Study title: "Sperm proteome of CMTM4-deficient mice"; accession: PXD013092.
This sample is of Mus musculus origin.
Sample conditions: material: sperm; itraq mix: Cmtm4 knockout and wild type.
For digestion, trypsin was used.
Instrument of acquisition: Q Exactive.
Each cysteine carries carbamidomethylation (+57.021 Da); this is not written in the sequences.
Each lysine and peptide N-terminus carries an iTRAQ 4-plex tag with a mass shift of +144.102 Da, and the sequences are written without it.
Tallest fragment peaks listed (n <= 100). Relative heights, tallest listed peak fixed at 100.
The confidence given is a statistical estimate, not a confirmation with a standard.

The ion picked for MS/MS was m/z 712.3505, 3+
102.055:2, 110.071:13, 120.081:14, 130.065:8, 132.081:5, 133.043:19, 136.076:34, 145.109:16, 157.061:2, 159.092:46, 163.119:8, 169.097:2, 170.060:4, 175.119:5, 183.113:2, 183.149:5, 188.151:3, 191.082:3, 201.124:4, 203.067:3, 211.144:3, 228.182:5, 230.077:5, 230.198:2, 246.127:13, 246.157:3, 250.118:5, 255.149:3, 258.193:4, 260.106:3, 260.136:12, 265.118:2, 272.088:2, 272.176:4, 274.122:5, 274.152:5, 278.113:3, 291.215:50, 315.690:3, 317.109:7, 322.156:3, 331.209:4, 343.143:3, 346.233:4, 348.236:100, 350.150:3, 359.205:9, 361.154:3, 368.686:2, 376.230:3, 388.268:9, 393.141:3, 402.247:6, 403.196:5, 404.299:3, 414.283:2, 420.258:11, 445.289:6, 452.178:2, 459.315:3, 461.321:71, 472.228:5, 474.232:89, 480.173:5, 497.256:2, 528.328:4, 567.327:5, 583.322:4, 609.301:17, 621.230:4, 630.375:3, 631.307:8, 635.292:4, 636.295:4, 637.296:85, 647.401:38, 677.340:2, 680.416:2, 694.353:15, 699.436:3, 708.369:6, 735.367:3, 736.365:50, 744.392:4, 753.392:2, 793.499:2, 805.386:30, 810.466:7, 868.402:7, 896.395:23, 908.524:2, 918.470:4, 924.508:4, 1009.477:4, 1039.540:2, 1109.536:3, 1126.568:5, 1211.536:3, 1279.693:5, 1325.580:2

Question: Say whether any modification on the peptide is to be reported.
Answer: No.

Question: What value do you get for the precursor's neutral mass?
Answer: 2134.030 Da = 3 × (m/z − 1.00728).

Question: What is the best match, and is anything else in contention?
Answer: DVDYVCISDNYWLGK, probability 0.99

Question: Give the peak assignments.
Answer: 291.215: y1+ | 348.236: y2+ | 461.321: y3+ | 647.401: y4+ | 810.466: y5+ | 924.508: y6+ | 1039.540: y7+ | 1126.568: y8+ | 260.136: b1+ | 359.205: b2+ | 474.232: b3+ | 637.296: b4+ | 736.365: b5+ | 896.395: b6+ | 1009.477: b7+ | 1211.536: b9+ | 1325.580: b10+ | 630.375: y4-NH3+ | 315.690: y4-NH3++ | 1109.536: y8-NH3+ | 331.209: a2+ | 609.301: a4+ | 708.369: a5+ | 868.402: a6+ | 183.113: internal-IS-H2O | 201.124: internal-IS | 203.067: internal-SD | 230.077: internal-DN | 246.127: internal-CI-CO | 250.118: internal-NY-CO | 260.106: internal-VC | 274.122: internal-CI | 278.113: internal-NY | 317.109: internal-SDN | 322.156: internal-YW-CO | 343.143: internal-CIS-H2O | 350.150: internal-YW | 361.154: internal-CIS | 393.141: internal-DNY | 480.173: internal-SDNY | 133.043: imm C(cam) | 136.076: imm Y | 159.092: imm W | 145.109: whole tag

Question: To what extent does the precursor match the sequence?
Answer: m/z calculated: 712.3501. Resulting error: +0.6 ppm.

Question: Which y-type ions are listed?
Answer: y1, y2, y3, y4, y5, y6, y7 and y8.

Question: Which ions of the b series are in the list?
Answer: b1, b2, b3, b4, b5, b6, b7, b9 and b10.

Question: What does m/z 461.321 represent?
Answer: For m/z 461.321, the assignment is y3+: the last 3 residues (LGK), charge 1+.